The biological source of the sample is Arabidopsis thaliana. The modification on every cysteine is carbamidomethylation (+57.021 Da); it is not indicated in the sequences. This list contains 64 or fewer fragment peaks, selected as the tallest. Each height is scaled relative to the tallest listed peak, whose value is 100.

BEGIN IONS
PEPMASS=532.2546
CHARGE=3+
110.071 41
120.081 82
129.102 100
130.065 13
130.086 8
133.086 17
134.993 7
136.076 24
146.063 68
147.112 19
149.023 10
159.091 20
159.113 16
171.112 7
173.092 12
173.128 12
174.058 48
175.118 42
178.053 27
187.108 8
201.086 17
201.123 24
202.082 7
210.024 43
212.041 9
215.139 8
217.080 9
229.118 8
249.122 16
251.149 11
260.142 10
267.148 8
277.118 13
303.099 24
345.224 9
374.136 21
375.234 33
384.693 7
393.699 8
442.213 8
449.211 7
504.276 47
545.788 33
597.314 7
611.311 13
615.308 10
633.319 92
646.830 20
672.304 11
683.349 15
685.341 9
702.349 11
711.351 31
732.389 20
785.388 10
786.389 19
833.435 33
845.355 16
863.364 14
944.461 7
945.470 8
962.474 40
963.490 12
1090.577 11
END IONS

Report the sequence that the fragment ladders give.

The uncharged mass of the precursor at m/z 532.2546 (3+) is 1593.742 Da.

The y ions, taken from the C-terminus, build up from water plus a proton (19.018):
y1 175.118: +156.100 = R
y3 375.234: +200.116 = a gap that may be L/I + S, or T + V (this step gives no order)
y4 504.276: +129.042 = E
y5 633.319: +129.043 = E
y6 732.389: +99.070 = V
y7 833.435: +101.046 = T
y8 962.474: +129.039 = E
y9 1090.577: +128.103 = K
Last y ion to whole peptide (MH+): 504.17 = a stretch that the mass alone does not identify

Starting from a proton (1.007), the b series reads from the N-terminus:
b1 174.058: +173.051 = M with the terminal +42.01
b2 303.099: +129.041 = E
b3 374.136: +71.037 = A
b? 863.364: +489.228 = a stretch that the mass alone does not identify

Across the two ladders, b 374.136 to the complement of y 1090.577: 131.04 = M

Together the steps give (ac)-MEAMKETVEE{200.116}R, with each open stretch written as its mass.

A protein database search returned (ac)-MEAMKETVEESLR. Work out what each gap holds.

SL accounts for the 200.116 gap (calc. 200.116).
The peptide's calculated mass is 1593.738 Da.

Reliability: firm
Matched peaks: 175.118 [y1], 375.234 [y3], 504.276 [y4], 633.319 [y5], 732.389 [y6], 833.435 [y7], 962.474 [y8], 1090.577 [y9], 545.788 [y9^2], 611.311 [y10^2], 646.830 [y11^2], 711.351 [y12^2], 174.058 [b1], 303.099 [b2], 374.136 [b3], 863.364 [b7], 615.308 [y5-18], 944.461 [y8-18], 702.349 [y12-18^2], 845.355 [b7-18], 146.063 [a1], 173.092 [internal EA-28], 173.128 [internal TV-28], 201.086 [internal EA], 201.123 [internal TV], 217.080 [internal ES], 229.118 [internal VE], 260.142 [internal MK], 945.470 [y8-18+i], 963.490 [y8+i]